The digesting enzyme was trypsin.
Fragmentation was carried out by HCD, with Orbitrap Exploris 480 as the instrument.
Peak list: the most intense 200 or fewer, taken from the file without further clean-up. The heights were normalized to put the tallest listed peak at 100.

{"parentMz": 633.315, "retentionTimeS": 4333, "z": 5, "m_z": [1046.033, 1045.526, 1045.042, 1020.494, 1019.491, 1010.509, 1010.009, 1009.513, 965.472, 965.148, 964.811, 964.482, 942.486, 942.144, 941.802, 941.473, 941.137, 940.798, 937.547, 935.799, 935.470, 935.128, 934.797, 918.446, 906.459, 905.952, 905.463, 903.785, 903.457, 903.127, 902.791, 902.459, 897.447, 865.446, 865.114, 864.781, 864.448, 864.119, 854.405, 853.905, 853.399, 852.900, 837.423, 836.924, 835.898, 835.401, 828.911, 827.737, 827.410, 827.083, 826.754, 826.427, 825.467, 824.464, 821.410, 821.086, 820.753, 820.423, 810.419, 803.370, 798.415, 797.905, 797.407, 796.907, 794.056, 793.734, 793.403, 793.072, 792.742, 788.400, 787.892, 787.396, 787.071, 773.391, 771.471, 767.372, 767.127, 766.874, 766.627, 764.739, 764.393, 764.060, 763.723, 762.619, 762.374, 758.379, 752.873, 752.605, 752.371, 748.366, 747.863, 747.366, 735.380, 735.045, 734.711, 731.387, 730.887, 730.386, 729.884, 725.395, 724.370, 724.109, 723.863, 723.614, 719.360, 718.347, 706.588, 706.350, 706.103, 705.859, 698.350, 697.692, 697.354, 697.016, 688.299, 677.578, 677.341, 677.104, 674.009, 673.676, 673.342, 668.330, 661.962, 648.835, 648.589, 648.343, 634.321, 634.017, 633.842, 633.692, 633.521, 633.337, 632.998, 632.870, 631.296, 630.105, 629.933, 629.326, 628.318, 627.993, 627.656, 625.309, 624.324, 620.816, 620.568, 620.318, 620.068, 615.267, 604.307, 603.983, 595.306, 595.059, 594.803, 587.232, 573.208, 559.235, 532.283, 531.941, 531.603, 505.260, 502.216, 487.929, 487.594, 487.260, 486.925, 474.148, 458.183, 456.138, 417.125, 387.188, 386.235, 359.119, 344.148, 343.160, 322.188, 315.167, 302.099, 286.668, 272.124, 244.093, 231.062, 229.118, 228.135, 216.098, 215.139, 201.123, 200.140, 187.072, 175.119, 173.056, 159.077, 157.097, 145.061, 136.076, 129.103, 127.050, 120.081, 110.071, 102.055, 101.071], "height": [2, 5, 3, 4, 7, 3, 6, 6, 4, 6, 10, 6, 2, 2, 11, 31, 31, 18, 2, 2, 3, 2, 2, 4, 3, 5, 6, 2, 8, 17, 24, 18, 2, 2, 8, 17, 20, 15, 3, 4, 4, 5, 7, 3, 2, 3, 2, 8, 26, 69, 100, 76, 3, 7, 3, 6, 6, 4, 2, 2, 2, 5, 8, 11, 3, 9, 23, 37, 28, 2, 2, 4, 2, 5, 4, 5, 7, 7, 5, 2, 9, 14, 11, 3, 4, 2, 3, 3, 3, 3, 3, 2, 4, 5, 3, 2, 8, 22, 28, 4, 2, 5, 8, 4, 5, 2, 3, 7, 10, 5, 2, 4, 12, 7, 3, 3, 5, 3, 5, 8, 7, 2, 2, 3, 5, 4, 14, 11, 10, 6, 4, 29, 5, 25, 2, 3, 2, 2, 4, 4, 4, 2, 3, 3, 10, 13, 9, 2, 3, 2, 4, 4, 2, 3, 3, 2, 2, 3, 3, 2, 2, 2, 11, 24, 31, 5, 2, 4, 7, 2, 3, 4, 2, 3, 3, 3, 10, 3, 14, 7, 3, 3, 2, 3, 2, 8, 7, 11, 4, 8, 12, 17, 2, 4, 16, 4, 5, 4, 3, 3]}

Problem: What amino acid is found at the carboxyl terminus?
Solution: Arginine (R)

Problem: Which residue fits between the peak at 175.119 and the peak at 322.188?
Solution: Delta = 147.069; match: phenylalanine (F) (residue mass 147.068).

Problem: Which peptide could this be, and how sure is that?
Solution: VGDADDITSSLAHAHVDWRETDKAHIFR
Est. probability: 0.99

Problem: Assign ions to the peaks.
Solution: 175.12 (y1+), 322.19 (y2+), 286.67 (y4++), 771.47 (y6+), 386.24 (y6++), 729.88 (y11++), 486.93 (y11+++), 787.40 (y12++), 836.92 (y13++), 905.46 (y14++), 603.98 (y14+++), 627.66 (y15+++), 1009.51 (y16++), 673.34 (y16+++), 1045.04 (y17++), 697.02 (y17+++), 734.71 (y18+++), 763.72 (y19+++), 792.74 (y20+++), 826.43 (y21+++), 864.12 (y22+++), 902.46 (y23+++), 940.80 (y24+++), 964.48 (y25+++), 157.10 (b2+), 272.12 (b3+), 343.16 (b4+), 458.18 (b5+), 573.21 (b6+), 852.90 (b17++), 129.10 (a2+), 315.17 (a4+), 145.06 (int GD-CO), 159.08 (int DA-CO), 173.06 (int GD), 187.07 (int DA), 200.14 (int KA), 201.12 (int SL), 215.14 (int IT), 229.12 (int DI), 231.06 (int DD), 244.09 (int GDA), 302.10 (int DAD), 344.15 (int DDI), 359.12 (int GDAD), 417.13 (int DADD), 102.06 (imm(E)), 110.07 (imm(H)), 120.08 (imm(F)), 487.26 (y11+++ isotope), 487.59 (y11+++ 2nd isotope), 487.93 (y11+++ 3rd isotope), 627.99 (y15+++ isotope), 673.68 (y16+++ isotope), 674.01 (y16+++ 2nd isotope), 697.35 (y17+++ isotope), 697.69 (y17+++ 2nd isotope), 730.39 (y11++ isotope), 730.89 (y11++ 2nd isotope), 731.39 (y11++ 3rd isotope), 735.05 (y18+++ isotope), 735.38 (y18+++ 2nd isotope), 764.06 (y19+++ isotope), 764.39 (y19+++ 2nd isotope), 787.89 (y12++ isotope), 788.40 (y12++ 2nd isotope), 793.07 (y20+++ isotope), 793.40 (y20+++ 2nd isotope), 793.73 (y20+++ 3rd isotope), 826.75 (y21+++ isotope), 827.08 (y21+++ 2nd isotope), 827.41 (y21+++ 3rd isotope), 853.40 (b17++ isotope), 853.91 (b17++ 2nd isotope), 854.41 (b17++ 3rd isotope), 864.45 (y22+++ isotope), 864.78 (y22+++ 2nd isotope), 865.11 (y22+++ 3rd isotope), 902.79 (y23+++ isotope), 903.13 (y23+++ 2nd isotope), 903.46 (y23+++ 3rd isotope), 941.14 (y24+++ isotope), 941.47 (y24+++ 2nd isotope), 941.80 (y24+++ 3rd isotope), 964.81 (y25+++ isotope), 965.15 (y25+++ 2nd isotope), 1010.01 (y16++ isotope), 1010.51 (y16++ 2nd isotope)

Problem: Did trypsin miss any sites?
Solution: missed=2; after R19 and K23.

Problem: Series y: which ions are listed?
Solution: y1, y2, y4, y6, y11, y12, y13, y14, y15, y16, y17, y18, y19, y20, y21, y22, y23, y24 and y25.

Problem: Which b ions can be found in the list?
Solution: b2, b3, b4, b5, b6 and b17.